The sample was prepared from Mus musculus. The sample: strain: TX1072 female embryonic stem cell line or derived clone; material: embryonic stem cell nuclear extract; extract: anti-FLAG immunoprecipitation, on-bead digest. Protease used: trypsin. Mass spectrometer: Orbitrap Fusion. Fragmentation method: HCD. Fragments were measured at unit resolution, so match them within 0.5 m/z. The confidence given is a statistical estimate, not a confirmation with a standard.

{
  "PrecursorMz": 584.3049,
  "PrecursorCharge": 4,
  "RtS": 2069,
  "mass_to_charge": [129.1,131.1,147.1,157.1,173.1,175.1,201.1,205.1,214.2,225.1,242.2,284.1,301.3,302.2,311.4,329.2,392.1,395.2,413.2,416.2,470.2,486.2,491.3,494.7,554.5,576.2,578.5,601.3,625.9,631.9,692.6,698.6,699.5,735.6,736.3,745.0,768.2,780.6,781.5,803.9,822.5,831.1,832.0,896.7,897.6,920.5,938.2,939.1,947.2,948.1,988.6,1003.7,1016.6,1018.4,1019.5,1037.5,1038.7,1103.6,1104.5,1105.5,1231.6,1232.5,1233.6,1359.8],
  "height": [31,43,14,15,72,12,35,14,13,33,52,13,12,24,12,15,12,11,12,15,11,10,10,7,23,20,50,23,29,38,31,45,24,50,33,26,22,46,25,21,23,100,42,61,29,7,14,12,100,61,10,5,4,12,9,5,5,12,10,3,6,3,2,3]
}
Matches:
  LQSLTMTAEQKDSELNELRK (prob. 99%)
Molecular formula: C97H168N28O36S
Monoisotopic mass: 2333.1897 Da
Bond coverage: 12 of 19
Source protein: Neuron navigator 2 (Nav2, V9GXT3)
Protein positions: 1618-1637
Organism: Mus musculus
Observed mass: 2333.190 Da
Peaks accounted for:
m/z 831.1: y14++
m/z 947.2: y16++
m/z 896.7: y15++
m/z 242.2: b2
m/z 780.6: y13++
m/z 698.6: y18+++
m/z 631.9: y16+++
m/z 225.1: b2-NH3
m/z 129.1: y1-H2O
m/z 745.0: y12++
m/z 554.5: y14+++
m/z 416.2: y3
m/z 329.2: b3
m/z 147.1: y1
m/z 214.2: a2
m/z 301.3: a3
m/z 1103.6: y9 or b10
m/z 988.6: y8
m/z 494.7: y8++
m/z 1003.7: y17++
m/z 1016.6: b18++
m/z 1359.8: y11